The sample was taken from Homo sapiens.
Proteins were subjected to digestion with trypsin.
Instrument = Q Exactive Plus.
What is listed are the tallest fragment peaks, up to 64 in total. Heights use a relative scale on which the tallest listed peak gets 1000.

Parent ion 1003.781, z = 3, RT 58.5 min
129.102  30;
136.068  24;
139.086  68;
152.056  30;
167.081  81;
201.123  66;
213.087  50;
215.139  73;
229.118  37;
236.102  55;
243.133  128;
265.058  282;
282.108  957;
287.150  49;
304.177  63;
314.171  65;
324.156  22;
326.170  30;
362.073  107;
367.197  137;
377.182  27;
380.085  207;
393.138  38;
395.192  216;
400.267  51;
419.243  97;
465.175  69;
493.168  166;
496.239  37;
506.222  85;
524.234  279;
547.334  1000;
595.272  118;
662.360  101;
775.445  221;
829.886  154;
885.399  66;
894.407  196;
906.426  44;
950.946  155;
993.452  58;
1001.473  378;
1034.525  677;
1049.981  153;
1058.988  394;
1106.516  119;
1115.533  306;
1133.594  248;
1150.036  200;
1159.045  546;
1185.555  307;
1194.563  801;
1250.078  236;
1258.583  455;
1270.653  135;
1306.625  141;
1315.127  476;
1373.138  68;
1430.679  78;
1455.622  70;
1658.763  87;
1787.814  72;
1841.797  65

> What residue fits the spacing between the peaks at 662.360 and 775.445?
gap=113.085; residue=leucine or isoleucine (L/I); residue mass=113.084

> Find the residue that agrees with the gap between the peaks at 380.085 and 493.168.
Taking the difference yields 113.083, in agreement with leucine or isoleucine (L/I), residue mass 113.084.

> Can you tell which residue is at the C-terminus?
K = lysine.

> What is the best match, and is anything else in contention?
S[Phospho]PDLEASLDTLENNC[Carbamidomethyl]HVGSDIDFRPK (prob. 99%)

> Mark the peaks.
y1-H2O (129.102), b2-H3PO4 (167.081), internal SL (201.123), internal PD (213.087), internal TL (215.139), internal DL (229.118), internal LE (243.133), b2 (265.058), b3-H3PO4 (282.108), internal FR (304.177), internal LEA (314.171), internal PDL (326.170), b3-H2O (362.073), b3 (380.085), b4-H3PO4 (395.192), y3 (400.267), a4 (465.175), b4 (493.168), b5-H3PO4 (524.234), y4 (547.334), b6-H3PO4 (595.272), y5 (662.360), y6 (775.445), y14^2+ (829.886), y15-H2O^2+ (885.399), y15^2+ (894.407), y16^2+ (950.946), y17^2+ (1001.473), y9 (1034.525), y18-H2O^2+ (1049.981), y18^2+ (1058.988), y19-H2O^2+ (1106.516), y19^2+ (1115.533), y10 (1133.594), y20-H2O^2+ (1150.036), y20^2+ (1159.045), y21-H2O^2+ (1185.555), y21^2+ (1194.563), y22-H2O^2+ (1250.078), y11 (1270.653), y23-H2O^2+ (1306.625), y24^2+ (1373.138), y12 (1430.679), y14 (1658.763), y15 (1787.814)